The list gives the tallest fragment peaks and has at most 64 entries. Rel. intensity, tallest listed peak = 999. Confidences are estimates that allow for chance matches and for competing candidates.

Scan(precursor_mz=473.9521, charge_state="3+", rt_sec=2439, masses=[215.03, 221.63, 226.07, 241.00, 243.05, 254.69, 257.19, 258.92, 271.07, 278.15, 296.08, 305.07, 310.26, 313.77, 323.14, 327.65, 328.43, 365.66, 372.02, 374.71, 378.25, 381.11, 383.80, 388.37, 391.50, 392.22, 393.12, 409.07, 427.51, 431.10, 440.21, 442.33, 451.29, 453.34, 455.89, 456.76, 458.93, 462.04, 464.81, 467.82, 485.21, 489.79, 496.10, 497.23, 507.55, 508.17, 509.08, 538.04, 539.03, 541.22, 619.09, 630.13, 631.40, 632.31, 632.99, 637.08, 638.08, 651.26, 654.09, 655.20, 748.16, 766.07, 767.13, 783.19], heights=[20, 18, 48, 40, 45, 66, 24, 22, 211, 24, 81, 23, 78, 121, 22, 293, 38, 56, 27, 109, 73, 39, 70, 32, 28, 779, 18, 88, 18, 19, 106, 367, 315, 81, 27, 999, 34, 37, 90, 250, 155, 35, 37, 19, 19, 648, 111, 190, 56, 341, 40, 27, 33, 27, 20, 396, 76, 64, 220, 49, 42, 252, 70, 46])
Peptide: [+304.2071]-HVLEEGK[+304.2071]
Confidence: 99%
Formula: C51[13C]14H108N12[15N]4O18; Theoretical neutral mass: 1418.8379 Da; Error: -2.4 ppm; Neutral mass: 1418.834 Da; Order not fixed by the main ion series: none
Peak annotations: 271.07 b(2)^2, 327.65 b(3)^2, 374.71 y(4)-18^2, 392.22 b(4)^2, 440.21 y(5)^2, 442.33 b(1), 451.29 y(1), 456.76 b(5)^2, 467.82 precursor-18^3, 485.21 b(6)^2, 489.79 y(6)^2, 508.17 y(2), 509.08 y(2) isotope, 541.22 b(2), 637.08 y(3), 638.08 y(3) isotope, 654.09 b(3), 655.20 b(3) isotope, 766.07 y(4), 767.13 y(4) isotope, 783.19 b(4)

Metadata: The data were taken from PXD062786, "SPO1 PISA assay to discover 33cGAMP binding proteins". Taxon: Bacillus phage SPO1. Sample conditions: material: phage-infected cell lysate; extract: soluble protein after heat treatment (PISA); multiplexed conditions: buffer control, 3′3′-cGAMP 200 µM, 3′3′-cGG 200 µM; heat gradient 48–58 °C. Proteolysis: trypsin. Spectra were recorded on Orbitrap Eclipse using CID fragmentation. The fragment scans are low resolution (about ±0.5 m/z).